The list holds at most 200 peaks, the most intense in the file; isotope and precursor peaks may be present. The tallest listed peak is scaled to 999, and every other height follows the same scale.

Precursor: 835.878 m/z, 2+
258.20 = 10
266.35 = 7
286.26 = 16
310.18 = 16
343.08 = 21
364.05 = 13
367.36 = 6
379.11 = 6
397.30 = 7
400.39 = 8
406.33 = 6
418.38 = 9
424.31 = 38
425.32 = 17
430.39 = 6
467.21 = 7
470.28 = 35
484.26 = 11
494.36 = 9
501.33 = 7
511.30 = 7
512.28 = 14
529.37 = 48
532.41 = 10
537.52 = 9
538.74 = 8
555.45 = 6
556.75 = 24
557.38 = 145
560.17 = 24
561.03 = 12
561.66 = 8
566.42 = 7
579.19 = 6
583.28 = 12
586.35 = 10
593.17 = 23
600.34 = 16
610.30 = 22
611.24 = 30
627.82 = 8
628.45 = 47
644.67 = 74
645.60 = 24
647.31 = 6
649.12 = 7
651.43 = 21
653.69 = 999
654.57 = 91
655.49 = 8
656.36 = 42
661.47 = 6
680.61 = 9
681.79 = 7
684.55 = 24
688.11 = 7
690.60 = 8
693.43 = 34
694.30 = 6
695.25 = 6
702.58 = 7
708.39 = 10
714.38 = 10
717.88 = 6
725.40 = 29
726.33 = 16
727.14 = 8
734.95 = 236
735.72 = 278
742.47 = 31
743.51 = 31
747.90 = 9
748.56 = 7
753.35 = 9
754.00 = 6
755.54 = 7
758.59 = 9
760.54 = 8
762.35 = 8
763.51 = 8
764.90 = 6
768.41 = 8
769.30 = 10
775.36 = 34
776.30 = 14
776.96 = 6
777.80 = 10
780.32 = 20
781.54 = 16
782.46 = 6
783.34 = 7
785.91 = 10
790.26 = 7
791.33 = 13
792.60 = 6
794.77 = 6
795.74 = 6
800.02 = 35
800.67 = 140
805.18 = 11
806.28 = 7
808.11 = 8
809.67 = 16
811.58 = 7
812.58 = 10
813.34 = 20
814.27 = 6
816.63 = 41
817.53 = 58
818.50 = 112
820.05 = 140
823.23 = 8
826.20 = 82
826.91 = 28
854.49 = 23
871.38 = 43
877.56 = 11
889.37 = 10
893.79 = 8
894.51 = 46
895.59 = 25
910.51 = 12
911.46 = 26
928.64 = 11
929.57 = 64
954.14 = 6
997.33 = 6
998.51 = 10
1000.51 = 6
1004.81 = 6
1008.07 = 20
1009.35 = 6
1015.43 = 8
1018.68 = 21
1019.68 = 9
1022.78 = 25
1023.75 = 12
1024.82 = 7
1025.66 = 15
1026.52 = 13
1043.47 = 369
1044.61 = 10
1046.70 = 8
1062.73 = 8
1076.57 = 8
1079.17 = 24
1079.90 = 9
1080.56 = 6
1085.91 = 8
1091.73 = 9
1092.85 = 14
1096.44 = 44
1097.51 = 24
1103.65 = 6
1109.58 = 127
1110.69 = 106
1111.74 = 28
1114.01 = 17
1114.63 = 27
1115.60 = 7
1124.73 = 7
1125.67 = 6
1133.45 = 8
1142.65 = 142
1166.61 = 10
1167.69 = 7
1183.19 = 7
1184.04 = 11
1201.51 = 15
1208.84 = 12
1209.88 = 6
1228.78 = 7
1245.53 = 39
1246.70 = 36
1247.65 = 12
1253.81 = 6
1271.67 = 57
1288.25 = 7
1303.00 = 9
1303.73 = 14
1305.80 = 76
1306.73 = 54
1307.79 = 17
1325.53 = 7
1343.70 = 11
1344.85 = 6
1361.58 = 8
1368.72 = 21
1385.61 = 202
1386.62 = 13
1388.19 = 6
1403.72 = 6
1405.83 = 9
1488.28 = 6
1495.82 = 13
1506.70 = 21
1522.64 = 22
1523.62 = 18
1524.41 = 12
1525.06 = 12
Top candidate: WVNEVNEGSVSC(+57.02)YK [confident, 99%]
Share of listed intensity explained: 26%
Backbone bonds with an ion: 10 of 13
Precursor neutral mass: 1669.741 Da
Stretches of unproven order: W1-V2, C12-K14
Labelled peaks: y3 470.28 | y4 557.38 | y5 656.36 | y6 743.51 | y7 800.67 | y8 929.57 | y9 1043.47 | y10 1142.65 | y11 1271.67 | y12 1385.61 | y12²⁺ 693.43 | b4 529.37 | b5 628.45 | b6 742.47 | b7 871.38 | b10 1114.63 | y12-NH3 1368.72 | b7-NH3 854.49 | b13-H2O 1506.70 | y9 13C 1044.61 | b10 13C 1115.60 | y12 13C 1386.62

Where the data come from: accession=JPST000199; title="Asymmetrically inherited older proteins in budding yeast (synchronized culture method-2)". The sample was obtained from Saccharomyces cerevisiae. Conditions of this sample: run type: fraction series; material: daughter cells; time: one synchronized cell cycle from virgin G1 cells; fraction: 4. The sample was digested using trypsin. The instrument in this experiment was LTQ Orbitrap. Expect fragment mass errors of up to 0.5 m/z.